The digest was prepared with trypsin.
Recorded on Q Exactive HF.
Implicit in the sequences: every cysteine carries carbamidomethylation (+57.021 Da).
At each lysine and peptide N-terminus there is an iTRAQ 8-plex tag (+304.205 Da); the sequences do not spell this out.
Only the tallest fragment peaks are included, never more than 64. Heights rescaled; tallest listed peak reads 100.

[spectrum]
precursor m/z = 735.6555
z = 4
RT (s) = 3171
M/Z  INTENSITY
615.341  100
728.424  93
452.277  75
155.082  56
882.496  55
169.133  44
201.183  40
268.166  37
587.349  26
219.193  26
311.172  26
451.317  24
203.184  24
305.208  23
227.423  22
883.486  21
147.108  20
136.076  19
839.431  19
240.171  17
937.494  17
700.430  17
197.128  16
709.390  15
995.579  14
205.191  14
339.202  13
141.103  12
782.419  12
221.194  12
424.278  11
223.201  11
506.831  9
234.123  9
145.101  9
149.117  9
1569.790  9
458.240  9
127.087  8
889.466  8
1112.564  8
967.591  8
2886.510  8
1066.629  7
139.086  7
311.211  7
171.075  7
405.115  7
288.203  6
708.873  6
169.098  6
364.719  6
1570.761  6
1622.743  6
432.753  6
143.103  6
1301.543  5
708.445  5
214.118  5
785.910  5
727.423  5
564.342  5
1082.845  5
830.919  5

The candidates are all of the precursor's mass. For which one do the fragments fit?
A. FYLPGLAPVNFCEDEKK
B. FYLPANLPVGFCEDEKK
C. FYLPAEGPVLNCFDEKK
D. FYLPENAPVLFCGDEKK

It is A, FYLPGLAPVNFCEDEKK.

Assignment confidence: high
Assigned peaks: 127.087 [int(PG-CO)] | 136.076 [immonium Y] | 141.103 [int(AP-CO)] | 155.082 [int(PG)] | 169.098 [int(AP)] | 169.133 [int(PV-CO)] | 197.128 [int(PV)] | 214.118 [int(VN)] | 305.208 [tag ion] | 311.172 [int(PVN)] | 339.202 [int(PGLA)] | 424.278 [a1+] | 451.317 [y1+] | 452.277 [b1+] | 458.240 [int(PVNF)] | 506.831 [y3++] | 564.342 [y4++] | 587.349 [a2+] | 615.341 [b2+] | 700.430 [a3+] | 708.873 [y6++] | 728.424 [b3+] | 782.419 [y7++] | 830.919 [y8-NH3++] | 839.431 [y8++] | 882.496 [b5+] | 937.494 [y10++] | 967.591 [a6+] | 995.579 [b6+] | 1066.629 [b7+]